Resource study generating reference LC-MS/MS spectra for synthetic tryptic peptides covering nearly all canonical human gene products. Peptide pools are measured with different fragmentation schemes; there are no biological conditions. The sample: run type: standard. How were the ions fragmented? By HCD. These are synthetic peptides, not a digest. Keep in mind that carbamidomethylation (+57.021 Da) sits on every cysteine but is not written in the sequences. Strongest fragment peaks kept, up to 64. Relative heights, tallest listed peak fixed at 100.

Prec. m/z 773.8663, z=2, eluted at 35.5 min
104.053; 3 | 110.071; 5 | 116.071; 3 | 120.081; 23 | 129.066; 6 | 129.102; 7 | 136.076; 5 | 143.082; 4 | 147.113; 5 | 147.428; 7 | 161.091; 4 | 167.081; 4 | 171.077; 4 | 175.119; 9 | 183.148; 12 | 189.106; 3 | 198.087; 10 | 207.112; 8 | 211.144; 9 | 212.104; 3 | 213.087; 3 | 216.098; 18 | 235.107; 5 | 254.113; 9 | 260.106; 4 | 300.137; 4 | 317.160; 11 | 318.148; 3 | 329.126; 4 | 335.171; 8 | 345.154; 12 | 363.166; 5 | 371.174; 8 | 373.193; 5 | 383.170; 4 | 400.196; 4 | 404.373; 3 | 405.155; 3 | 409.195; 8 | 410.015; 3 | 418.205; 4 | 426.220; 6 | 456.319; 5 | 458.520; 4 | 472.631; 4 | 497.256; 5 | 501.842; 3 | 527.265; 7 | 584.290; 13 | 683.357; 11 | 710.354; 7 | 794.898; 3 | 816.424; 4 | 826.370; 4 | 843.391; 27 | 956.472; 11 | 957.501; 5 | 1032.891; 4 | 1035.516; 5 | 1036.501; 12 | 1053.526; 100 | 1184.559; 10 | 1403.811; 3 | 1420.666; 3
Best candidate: GASFMPLCVSAHNR, probability 99%
Mods: only the fixed ones
Formula: C65H103N21O19S2
Precursor error: -0.0 ppm
Explained intensity: 70%
Fragment assignments: {"104.053": "M immonium", "110.071": "H immonium", "120.081": "F immonium", "129.066": "b2", "175.119": "y1", "183.148": "int(PL-CO)", "198.087": "b3-H2O", "207.112": "int(SF-CO)", "211.144": "int(PL)", "216.098": "b3", "235.107": "int(SF)", "260.106": "int(CV)", "335.171": "a4", "345.154": "b4-H2O", "363.166": "b4", "371.174": "int(PLC)", "373.193": "int(LCV)", "409.195": "y3-NH3", "426.220": "y3", "497.256": "y4", "527.265": "y9²⁺", "584.290": "y5", "683.357": "y6", "843.391": "y7", "956.472": "y8", "1035.516": "y9-H2O", "1036.501": "y9-NH3", "1053.526": "y9", "1184.559": "y10"}